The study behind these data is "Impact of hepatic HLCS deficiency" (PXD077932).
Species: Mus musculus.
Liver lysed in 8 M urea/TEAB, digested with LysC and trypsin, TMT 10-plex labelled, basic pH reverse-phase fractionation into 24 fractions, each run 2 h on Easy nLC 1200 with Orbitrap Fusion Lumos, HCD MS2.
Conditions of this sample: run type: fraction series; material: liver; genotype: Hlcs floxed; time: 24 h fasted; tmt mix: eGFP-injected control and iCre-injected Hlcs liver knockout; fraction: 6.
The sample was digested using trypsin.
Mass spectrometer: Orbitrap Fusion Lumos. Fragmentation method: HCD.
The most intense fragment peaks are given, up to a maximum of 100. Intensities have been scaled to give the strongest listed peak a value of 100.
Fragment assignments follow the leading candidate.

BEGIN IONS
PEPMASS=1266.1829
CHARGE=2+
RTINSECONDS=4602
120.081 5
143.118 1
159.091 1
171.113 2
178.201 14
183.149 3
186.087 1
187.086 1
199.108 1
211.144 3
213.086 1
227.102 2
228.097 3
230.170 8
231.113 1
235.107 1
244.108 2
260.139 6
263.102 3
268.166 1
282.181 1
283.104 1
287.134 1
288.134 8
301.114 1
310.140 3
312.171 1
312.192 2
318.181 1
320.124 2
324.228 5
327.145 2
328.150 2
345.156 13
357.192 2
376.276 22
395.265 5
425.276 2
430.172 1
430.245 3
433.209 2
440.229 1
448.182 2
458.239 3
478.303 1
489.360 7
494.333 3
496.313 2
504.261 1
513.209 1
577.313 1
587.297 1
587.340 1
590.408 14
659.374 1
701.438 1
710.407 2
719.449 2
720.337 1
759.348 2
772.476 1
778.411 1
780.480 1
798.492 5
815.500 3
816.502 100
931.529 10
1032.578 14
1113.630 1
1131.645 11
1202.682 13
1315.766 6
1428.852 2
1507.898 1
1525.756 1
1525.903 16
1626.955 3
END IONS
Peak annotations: Imm-F at 120.081 | GL-28 internal at 143.118 | Imm-W at 159.091 | GL internal at 171.113 | PL-28 internal at 183.149 | GQ internal at 186.087 | TP internal at 199.108 | PL internal at 211.144 | DP internal at 213.086 | PE internal at 227.102 | whole tag at 230.170 | FD-28 internal at 235.107 | WG internal at 244.108 | a2 at 260.139 | FD internal at 263.102 | GQT internal at 287.134 | b2 at 288.134 | DGQ internal at 301.114 | PET-18 internal at 310.140 | TPL internal at 312.192 | GLF internal at 318.181 | FDG internal at 320.124 | PLL internal at 324.228 | b3-18 at 327.145 | PET internal at 328.150 | b3 at 345.156 | WGL internal at 357.192 | y1 at 376.276 | PLLA internal at 395.265 | TPLL internal at 425.276 | a4 at 430.245 | GLFD internal at 433.209 | b4-18 at 440.229 | FDGQ internal at 448.182 | b4 at 458.239 | y2 at 489.360 | PLLAV internal at 494.333 | WGLF internal at 504.261 | b5-18 at 587.297 | y3 at 590.408 | y4-18 at 701.438 | y4 at 719.449 | b6 at 720.337 | b7-18 at 759.348 | y5-18 at 798.492 | y5 at 816.502 | y6 at 931.529 | y7 at 1032.578 | y8-18 at 1113.630 | y8 at 1131.645 | y9 at 1202.682 | y10 at 1315.766 | y11 at 1428.852 | y12-18 at 1507.898 | y12 at 1525.903 | y13 at 1626.955
Hits:
1) TWGLFDGQTPLLAVTDPETIK[TMT6plex], 99%
Modifications: a TMT 6/10/11-plex tag on K21
Monoisotopic mass: 2530.3522 Da
Precursor mass error: -0.4 ppm
Share of listed intensity explained: 88%
Bond coverage: 17 of 20
Taxon: Mus musculus
Measured neutral mass: 2530.351 Da